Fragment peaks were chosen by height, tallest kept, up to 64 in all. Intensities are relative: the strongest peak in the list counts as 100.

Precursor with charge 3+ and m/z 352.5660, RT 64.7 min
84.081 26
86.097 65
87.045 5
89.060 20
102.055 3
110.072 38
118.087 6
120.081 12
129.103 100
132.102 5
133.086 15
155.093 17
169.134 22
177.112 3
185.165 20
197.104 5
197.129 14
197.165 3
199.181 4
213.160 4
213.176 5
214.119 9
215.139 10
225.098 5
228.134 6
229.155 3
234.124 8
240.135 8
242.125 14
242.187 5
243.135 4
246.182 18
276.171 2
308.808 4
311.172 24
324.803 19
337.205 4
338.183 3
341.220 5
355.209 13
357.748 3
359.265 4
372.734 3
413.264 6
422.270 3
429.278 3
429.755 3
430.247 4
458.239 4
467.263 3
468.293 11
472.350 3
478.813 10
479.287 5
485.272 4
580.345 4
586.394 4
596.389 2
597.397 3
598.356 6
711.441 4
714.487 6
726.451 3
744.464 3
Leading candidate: VLEKNLIKV [almost certain]
PTMs: none; Elemental formula: C49H90N12O13; Error: +1.1 ppm; Matched intensity: 29%; Cleavages seen: 8 of 8; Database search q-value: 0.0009; Protein's organism: Homo sapiens; Residues whose order the peaks leave open: none
Assigned peaks:
immonium L/I: 86.097
immonium K-NH3: 84.081
a2: 185.165
y2: 246.182
y8++: 478.813
y6: 714.487
y7-H2O++: 413.264
y1: 118.087
NLI internal: 341.220
y3: 359.265
b2: 213.160
y5: 586.394
LEKN internal: 485.272
immonium E: 102.055
y2-NH3: 229.155
y6++: 357.748
y7++: 422.270
y4: 472.350

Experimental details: The analysed material came from Homo sapiens. Sample details: strain: HAP1; material: cultured cells; extract: HLA class I immunopeptides (W6/32 immunoprecipitation). Was there a digestion step? No, the peptides were measured without protease treatment. Peptides were fragmented with HCD and the spectra were recorded on Q Exactive HF.